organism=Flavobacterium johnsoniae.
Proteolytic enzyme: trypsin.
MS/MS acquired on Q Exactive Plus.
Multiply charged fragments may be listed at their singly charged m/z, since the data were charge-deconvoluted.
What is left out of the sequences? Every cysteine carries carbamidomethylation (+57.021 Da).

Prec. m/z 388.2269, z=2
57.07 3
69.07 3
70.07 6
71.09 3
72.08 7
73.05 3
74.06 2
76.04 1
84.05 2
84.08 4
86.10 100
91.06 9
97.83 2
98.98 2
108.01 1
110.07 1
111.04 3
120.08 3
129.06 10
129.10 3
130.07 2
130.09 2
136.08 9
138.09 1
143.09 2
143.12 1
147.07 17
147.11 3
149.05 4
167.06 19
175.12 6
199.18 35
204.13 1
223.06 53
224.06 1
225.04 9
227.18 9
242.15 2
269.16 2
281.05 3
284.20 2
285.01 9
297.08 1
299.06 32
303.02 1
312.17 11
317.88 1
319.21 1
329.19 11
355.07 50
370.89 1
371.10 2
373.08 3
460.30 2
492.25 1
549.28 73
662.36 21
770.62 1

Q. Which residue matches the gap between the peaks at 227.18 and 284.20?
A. Observed 57.02, residue mass 57.02, matched to glycine (G).

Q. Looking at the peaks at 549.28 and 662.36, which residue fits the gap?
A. gap=113.08; residue=leucine or isoleucine (L/I); residue mass=113.08

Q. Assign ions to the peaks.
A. immonium L/I at 86.10, y5+ at 549.28, a2+ at 199.18, y6+ at 662.36, y3-NH3+ at 312.17, y3+ at 329.19, b2+ at 227.18, immonium Y at 136.08, immonium P at 70.07, y1+ at 175.12, b3+ at 284.20

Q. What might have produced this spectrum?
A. ILGYPGR (prob. 0.90)

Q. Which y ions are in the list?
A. y1, y3, y5 and y6.

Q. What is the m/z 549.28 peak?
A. The identity of the m/z 549.28 peak is y5+: the last 5 residues (GYPGR), charge 1+.

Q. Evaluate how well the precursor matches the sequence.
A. Computed m/z 388.2267, giving +0.5 ppm error.

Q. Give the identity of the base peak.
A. The peak at m/z 86.10 belongs to immonium L/I, i.e. the immonium ion of leucine or isoleucine.